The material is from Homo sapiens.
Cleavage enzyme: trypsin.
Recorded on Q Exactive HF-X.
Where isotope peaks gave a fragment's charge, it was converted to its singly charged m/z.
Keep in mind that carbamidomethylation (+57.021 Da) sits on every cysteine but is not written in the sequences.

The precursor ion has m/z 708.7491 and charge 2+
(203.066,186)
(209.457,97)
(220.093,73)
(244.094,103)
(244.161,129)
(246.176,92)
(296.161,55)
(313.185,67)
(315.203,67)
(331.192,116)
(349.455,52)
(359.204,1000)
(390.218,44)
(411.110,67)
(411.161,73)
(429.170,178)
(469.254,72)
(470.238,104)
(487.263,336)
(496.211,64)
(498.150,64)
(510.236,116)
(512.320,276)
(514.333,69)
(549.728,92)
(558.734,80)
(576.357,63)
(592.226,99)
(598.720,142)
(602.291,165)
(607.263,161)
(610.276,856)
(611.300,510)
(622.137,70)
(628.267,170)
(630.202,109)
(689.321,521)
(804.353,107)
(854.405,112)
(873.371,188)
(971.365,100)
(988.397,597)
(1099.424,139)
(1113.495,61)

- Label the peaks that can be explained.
  y3 359.204
y9-H3PO4 988.397
y6 689.321
y4 487.263
y8-H3PO4 873.371
b2 203.066
y5 602.291
y10-H2O++ 598.720
b6-H3PO4 630.202
y7 804.353
y4-NH3 470.238
int. DQ 244.094
y10-H3PO4++ 558.734
y4-H2O 469.254

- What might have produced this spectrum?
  {"SDQDS(+79.97)DSDQPSR": "secure"}